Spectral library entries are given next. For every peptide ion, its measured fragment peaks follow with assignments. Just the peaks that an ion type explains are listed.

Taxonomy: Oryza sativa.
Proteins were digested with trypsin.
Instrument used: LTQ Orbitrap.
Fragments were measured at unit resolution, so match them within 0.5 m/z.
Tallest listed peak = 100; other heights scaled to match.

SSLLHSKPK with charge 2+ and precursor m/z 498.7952
226.1 6 y2-H2O
244.3 6 y2
270.2 3 b3-H2O
288.1 5 b3
401.2 3 b4
411.9 16 y7^2
459.1 9 y4
490.0 100 prec-H2O^2
538.2 10 b5
596.3 15 y5
597.4 3 y5 isotope
753.4 9 b7
850.4 26 b8
851.6 9 b8 isotope
Certainty: high, 99%

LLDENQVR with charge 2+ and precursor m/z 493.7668
175.2 3 y1
199.2 7 a2
227.1 9 b2
274.2 4 y2
342.2 3 b3
402.3 3 y3
437.2 5 y7^2
471.4 2 b4
485.0 11 prec-H2O^2
516.3 8 y4
645.5 11 y5
696.3 3 b6-NH3
742.4 2 y6-H2O
760.4 100 y6
761.3 1 y6 isotope
812.3 4 b7
873.3 4 y7
Certainty: high, 99%

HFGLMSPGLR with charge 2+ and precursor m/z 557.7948
257.3 11 a2
285.2 60 b2
324.1 7 b3-H2O
342.3 6 b3
427.2 2 a4
442.4 10 y4
529.5 20 y5
530.5 3 y5 isotope
548.8 36 prec-H2O^2
586.4 7 b5
660.4 23 y6
661.2 7 y6 isotope
673.4 6 b6
773.5 4 y7
830.4 100 y8
831.5 22 y8 isotope
977.6 29 y9
978.6 4 y9 isotope
Certainty: high, 99%

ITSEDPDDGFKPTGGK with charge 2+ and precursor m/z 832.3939
441.3 4 y5-H2O
459.3 21 y5
460.4 3 y5 isotope
518.2 2 a5
528.1 6 b5-H2O
546.3 22 b5
547.4 2 b5 isotope
560.0 30 y11^2
569.4 3 y6-H2O
587.4 8 y6
588.5 2 y6 isotope
617.6 10 y12^2
681.9 4 y13^2
725.6 39 y14^2
758.2 9 b7
759.3 3 b7 isotope
773.5 2 y8-H2O
776.3 16 y15^2
791.4 46 y8
792.6 10 y8 isotope
873.2 17 b8
874.4 5 b8 isotope
888.5 3 y9-H2O
906.5 16 y9
907.6 4 y9 isotope
1021.4 2 y10
1059.3 5 b10-H2O
1077.4 10 b10
1078.5 4 b10 isotope
1100.6 12 y11-H2O
1118.5 100 y11
1119.6 32 y11 isotope
1205.4 8 b11
1206.5 2 b11 isotope
1215.5 2 y12-H2O
1233.5 13 y12
1234.7 3 y12 isotope
1449.5 6 y14
1450.6 3 y14 isotope
Certainty: high, 99%

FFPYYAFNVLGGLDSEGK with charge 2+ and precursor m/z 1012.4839
420.3 6 y4
654.3 11 y13^2
718.3 10 b5
744.4 6 y8-H2O
761.2 6 a6
762.4 92 y8
763.5 11 y8 isotope
789.2 20 b6
790.2 5 b6 isotope
865.3 100 y16^2
875.5 38 y9
876.5 9 y9 isotope
936.3 15 b7
937.3 9 b7 isotope
974.5 10 y10
1088.5 20 y11
1089.5 6 y11 isotope
1132.3 9 b9-NH3
1133.3 6 b9-NH3 isotope
1149.7 11 b9
1235.6 25 y12
1236.7 7 y12 isotope
1262.4 42 b10
1263.4 17 b10 isotope
1302.4 5 b11-NH3
1319.5 18 b11
1320.4 5 b11 isotope
1469.6 16 y14
1604.7 6 b14
Certainty: high, 99%

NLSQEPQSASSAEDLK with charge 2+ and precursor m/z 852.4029
375.1 2 y3
425.0 3 b4-H2O
504.2 3 y4
554.2 4 b5-H2O
555.3 7 b5-NH3
566.8 3 y11^2
572.2 21 b5
662.4 8 y6
686.4 4 y13-H2O^2
695.4 6 y13^2
729.9 9 y14-H2O^2
738.9 25 y14^2
749.4 16 y7
797.3 4 b7
820.4 8 y8
907.4 10 y9
955.4 8 b9
1042.4 4 b10
1114.4 5 y11-H2O
1132.4 100 y11
1261.4 25 y12
1329.3 3 b13
1372.5 3 y13-NH3
1389.5 8 y13
1444.5 8 b14
1476.6 8 y14
1557.5 7 b15
Certainty: high, 99%